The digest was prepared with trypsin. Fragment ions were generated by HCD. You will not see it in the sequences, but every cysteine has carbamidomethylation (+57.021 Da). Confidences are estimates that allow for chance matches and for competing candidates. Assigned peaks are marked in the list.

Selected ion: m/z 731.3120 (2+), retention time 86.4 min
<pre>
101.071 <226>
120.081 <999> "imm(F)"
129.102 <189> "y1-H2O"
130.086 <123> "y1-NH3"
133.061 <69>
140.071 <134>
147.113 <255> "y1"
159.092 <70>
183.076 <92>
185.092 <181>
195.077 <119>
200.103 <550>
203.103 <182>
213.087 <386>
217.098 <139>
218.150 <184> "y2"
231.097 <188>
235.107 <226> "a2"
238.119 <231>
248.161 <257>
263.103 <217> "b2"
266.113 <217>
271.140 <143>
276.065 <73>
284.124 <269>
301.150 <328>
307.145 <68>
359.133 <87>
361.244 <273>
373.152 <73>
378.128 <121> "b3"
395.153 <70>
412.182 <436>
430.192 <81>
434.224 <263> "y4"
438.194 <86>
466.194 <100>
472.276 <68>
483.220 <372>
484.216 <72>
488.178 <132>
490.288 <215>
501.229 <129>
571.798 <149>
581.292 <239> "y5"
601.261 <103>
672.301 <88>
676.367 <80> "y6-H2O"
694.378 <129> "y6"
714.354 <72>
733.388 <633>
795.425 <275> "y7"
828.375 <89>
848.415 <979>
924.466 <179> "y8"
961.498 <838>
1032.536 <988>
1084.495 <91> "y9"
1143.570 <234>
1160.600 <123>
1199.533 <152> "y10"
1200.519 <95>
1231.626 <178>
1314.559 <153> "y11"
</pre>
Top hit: FDDCETLFSEAK
Chance of being right: 0.99
Alternatives: n/a
Modified residues: only the fixed ones | Elemental formula: C63H92N14O24S | Mass error: -2.4 ppm | Bond coverage: 10 of 11 | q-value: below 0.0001